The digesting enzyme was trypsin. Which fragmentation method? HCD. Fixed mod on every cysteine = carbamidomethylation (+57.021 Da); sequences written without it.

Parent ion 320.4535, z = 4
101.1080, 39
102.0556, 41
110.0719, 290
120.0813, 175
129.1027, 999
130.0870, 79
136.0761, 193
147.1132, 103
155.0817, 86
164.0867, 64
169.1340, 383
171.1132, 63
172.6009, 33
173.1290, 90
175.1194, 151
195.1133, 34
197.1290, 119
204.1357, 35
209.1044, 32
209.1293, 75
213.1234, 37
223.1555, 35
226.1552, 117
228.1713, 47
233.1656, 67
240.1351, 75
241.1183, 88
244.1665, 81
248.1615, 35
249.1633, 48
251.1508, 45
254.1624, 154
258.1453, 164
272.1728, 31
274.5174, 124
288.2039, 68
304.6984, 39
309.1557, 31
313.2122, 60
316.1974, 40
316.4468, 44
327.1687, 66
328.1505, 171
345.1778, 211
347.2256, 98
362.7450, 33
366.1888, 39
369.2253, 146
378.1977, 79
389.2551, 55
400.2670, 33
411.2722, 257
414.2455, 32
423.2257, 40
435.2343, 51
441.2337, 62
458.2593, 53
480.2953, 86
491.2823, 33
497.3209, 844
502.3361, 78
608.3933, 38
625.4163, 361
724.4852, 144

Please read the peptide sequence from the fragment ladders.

A precursor at m/z 320.4535 with charge 4+ means a neutral mass of 1277.785 Da.

For the y series, read from the C-terminus and start from water plus a proton (19.018):
y1 147.1132: +128.0954 = K
y2 244.1665: +97.0533 = P
y3 400.2670: +156.1005 = R
y4 497.3209: +97.0539 = P
y5 625.4163: +128.0954 = K
y6 724.4852: +99.0689 = V
The last y ion falls 554.31 short of MH+, which corresponds to residues left unassigned

Reading the b ions from the N-terminus, with a proton (1.007) as the start:
b2 258.1453: +257.1380 = a gap consistent with E + K, or R + T
b3 345.1778: +87.0325 = S
b4 458.2593: +113.0815 = L/I

From b 458.2593, y 724.4852 and the neutral mass: 97.05 = P

From these steps alone: <gap 257.1380>SLPVKPRPK. L stands for leucine or isoleucine, which have the same mass.

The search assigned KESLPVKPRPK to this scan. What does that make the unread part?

Gap 257.1380 -> KE (257.138)
Total: 1277.782 Da calculated, 1277.785 Da from the precursor.

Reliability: 99%
Explained peaks: 147.1132 = y1; 244.1665 = y2; 400.2670 = y3; 497.3209 = y4; 249.1633 = y4^2; 625.4163 = y5; 313.2122 = y5^2; 724.4852 = y6; 362.7450 = y6^2; 411.2722 = y7^2; 274.5174 = y7^3; 258.1453 = b2; 345.1778 = b3; 458.2593 = b4; 129.1027 = y1-H2O; 130.0870 = y1-NH3; 226.1552 = y2-H2O; 480.2953 = y4-NH3; 608.3933 = y5-NH3; 304.6984 = y5-NH3^2; 240.1351 = b2-H2O; 241.1183 = b2-NH3; 327.1687 = b3-H2O; 328.1505 = b3-NH3; 164.0867 = b3-H2O^2; 441.2337 = b4-NH3; 101.1080 = a1; 316.1974 = p-NH3^4; 169.1340 = internal-PV-CO; 197.1290 = internal-PV; 228.1713 = internal-VK; 254.1624 = internal-PR; 102.0556 = immonium E; 316.4468 = p-NH3^4 13C